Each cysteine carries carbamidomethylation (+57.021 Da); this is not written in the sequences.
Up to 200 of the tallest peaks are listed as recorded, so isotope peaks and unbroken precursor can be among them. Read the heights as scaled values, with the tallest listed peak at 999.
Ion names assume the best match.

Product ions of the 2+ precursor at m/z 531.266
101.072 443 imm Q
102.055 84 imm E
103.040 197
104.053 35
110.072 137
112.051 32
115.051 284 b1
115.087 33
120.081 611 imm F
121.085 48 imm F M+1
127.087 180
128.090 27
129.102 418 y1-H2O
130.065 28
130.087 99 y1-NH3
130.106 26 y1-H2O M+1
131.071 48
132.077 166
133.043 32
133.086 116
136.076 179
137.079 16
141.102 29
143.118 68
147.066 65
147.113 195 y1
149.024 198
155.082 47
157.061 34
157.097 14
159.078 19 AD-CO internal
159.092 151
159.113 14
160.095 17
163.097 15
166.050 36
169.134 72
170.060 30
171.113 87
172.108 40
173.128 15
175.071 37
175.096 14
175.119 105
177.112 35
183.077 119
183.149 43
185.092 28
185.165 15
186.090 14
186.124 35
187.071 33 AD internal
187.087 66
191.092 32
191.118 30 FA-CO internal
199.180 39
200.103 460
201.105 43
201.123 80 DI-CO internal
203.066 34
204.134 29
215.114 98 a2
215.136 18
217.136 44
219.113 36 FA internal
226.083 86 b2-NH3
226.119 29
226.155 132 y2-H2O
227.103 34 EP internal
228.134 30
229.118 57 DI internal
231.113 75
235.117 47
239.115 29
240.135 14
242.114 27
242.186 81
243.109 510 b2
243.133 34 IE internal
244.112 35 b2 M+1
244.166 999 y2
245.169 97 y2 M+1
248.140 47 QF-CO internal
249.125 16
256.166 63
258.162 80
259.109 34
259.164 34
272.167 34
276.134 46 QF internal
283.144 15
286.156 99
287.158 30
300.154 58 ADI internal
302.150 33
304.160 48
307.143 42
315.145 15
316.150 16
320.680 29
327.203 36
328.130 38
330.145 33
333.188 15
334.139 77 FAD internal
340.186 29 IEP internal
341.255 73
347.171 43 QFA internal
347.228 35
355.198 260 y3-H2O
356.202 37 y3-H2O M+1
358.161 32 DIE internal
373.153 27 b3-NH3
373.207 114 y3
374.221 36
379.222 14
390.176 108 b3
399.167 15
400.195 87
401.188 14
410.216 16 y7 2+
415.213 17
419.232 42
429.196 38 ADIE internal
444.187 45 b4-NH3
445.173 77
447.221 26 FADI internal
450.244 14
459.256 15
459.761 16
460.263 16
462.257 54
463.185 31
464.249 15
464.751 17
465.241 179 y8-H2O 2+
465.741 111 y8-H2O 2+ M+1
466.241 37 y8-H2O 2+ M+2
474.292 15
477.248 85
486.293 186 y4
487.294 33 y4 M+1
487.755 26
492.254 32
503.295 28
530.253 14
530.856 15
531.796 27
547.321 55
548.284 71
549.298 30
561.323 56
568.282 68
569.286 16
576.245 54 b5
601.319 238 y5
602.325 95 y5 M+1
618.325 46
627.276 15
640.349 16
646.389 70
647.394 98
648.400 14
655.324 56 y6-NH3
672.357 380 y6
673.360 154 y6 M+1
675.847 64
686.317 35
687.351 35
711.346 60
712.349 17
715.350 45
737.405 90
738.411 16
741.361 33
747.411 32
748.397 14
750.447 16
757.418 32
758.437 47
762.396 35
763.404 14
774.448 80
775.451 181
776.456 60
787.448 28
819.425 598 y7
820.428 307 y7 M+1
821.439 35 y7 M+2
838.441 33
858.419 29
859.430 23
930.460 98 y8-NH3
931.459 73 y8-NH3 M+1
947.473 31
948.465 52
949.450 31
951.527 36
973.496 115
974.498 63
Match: (carb)-AQFADIEPK
Estimated confidence: 99%
Mods: carbamylation on the N-terminus | Formula: C47H72N12O16 | Cleavages seen: 8 of 8 | Organism: Homo sapiens

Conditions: The sample was sourced from Homo sapiens. Sample details: strain: HEK293T; medium: DMEM with 10% fetal calf serum and 2 mM glutamine; method: Q Exactive, HCD, label-free. Proteins were proteolysed with trypsin. MS2 fragmentation method: HCD.